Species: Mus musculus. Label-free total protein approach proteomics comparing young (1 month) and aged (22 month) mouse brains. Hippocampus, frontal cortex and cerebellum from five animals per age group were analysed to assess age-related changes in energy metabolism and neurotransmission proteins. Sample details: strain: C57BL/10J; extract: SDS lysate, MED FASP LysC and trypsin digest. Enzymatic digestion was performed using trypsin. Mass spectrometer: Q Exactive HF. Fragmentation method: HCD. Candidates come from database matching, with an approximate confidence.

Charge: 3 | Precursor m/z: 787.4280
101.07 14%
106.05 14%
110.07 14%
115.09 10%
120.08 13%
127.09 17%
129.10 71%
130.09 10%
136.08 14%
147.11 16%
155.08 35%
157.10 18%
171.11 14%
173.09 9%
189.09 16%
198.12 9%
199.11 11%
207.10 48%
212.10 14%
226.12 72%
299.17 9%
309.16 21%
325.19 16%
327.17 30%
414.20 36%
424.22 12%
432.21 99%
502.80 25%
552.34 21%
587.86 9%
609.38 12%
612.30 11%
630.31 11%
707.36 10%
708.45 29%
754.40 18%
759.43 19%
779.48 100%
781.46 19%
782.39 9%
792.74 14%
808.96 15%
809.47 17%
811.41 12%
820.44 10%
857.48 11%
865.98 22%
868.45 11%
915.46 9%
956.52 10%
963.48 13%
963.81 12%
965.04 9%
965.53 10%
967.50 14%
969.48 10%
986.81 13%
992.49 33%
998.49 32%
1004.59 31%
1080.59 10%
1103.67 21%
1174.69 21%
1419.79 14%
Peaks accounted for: 106.05 = y1; 207.10 = y2; 432.21 = y5; 630.31 = y7; 609.38 = b5; 708.45 = b6; 779.48 = b7; 1004.59 = b9; 502.80 = b9^2; 1103.67 = b10; 552.34 = b10^2; 1174.69 = b11; 587.86 = b11^2; 759.43 = b14^2; 808.96 = b15^2; 865.98 = b16^2; 965.04 = b18^2; 189.09 = y2-H2O; 414.20 = y5-H2O; 612.30 = y7-H2O; 857.48 = b16-NH3^2; 956.52 = b18-NH3^2; 127.09 = PG-CO internal; 155.08 = PG internal; 171.11 = VA internal; 173.09 = AT internal; 198.12 = PQ-CO internal; 199.11 = PT internal; 212.10 = NP internal; 226.12 = PQ internal; 299.17 = QVA internal; 325.19 = PQV internal; 327.17 = TPGA internal; 424.22 = PTPGA internal; 101.07 = imm(Q)
Shortlist:
- PRIIEVAPQVATQNVNPTPGATS: almost certain
Modified residues: none
Formula: C102H170N30O34
Calculated monoisotopic mass: 2359.2496 Da
Precursor mass error: +5.3 ppm
Explained intensity: 64%
Backbone bonds with an ion: 12 of 22
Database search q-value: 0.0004
Organism: Mus musculus
Residues whose order the peaks leave open: P1-E5, P8-Q9, T12-N14, P17-T18, P19-A21